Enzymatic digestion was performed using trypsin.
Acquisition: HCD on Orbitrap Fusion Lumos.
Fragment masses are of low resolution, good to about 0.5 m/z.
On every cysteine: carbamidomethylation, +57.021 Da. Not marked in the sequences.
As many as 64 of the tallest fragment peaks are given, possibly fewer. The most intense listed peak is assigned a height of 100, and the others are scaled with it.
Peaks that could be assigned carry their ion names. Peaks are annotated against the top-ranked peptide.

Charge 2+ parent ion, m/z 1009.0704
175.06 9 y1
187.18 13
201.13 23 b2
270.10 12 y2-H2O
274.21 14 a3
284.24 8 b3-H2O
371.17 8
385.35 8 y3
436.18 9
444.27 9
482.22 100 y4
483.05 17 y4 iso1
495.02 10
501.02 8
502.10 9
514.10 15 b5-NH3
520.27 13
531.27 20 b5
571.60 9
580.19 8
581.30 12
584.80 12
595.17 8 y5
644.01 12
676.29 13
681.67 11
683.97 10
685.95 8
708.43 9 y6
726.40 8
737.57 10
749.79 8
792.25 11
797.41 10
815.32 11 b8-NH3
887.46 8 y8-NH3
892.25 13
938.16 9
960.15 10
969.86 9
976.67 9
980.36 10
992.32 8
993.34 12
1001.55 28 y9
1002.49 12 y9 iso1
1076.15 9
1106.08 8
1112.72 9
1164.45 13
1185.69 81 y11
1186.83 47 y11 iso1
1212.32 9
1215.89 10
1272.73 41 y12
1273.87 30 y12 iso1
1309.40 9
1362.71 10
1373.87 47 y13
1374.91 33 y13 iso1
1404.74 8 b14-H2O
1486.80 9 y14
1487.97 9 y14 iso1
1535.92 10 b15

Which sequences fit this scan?
ISTDNLTSPSPPVLIPPLR, firm, 99%